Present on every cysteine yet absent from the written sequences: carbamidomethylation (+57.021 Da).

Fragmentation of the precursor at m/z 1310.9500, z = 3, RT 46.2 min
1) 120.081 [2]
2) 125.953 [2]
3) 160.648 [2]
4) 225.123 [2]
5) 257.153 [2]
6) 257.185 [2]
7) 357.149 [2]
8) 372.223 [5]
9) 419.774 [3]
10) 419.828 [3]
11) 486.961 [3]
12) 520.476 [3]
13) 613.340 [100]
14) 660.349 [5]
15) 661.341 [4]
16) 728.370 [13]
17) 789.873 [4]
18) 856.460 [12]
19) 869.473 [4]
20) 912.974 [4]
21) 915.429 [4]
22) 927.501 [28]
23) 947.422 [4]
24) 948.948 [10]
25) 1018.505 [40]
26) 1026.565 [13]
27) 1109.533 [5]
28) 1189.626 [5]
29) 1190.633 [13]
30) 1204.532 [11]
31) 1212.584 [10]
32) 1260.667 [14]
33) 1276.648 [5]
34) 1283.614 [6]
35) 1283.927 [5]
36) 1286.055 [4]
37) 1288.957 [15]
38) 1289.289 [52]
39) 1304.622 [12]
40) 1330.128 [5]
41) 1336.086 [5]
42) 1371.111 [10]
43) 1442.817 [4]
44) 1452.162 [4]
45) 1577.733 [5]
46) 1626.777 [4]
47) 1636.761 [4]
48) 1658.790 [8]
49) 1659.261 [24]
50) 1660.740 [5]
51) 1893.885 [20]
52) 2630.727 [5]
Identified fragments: 613.340: y5 | 728.370: y6 +D | 856.460: y7 +K | 927.501: y8 +A | 1026.565: y9 +V | 1189.626: y10 +Y | 1260.667: y11 +A | 1018.505: y18++ | 1204.532: b23++ | 1659.261: b31++ | 225.123: b2-NH3 | 660.349: b6-NH3 | 1304.622: precursor-H2O+++ | 120.081: F immonium | 1190.633: y10 isotope
Suggested sequence: QIIANHHMQSISFASGGDPDTAEYVAYVAKDPVNQR selected as M+1
How sure: low, 45%
Next best: QIIAN[+0.9840]HHMQSISFASGGDPDTAEYVAYVAKDPVNQR [very low, 25%]; QIIANHHMQ[+0.9840]SISFASGGDPDTAEYVAYVAKDPVNQR [very low, 15%]; Q[+0.9840]IIANHHMQSISFASGGDPDTAEYVAYVAKDPVNQR [very low, 5%]
Precursor neutral mass: 3929.828 Da (M+1 peak)

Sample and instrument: The sample originates from Homo sapiens. Proteolysis was carried out with trypsin. Fragmented by HCD.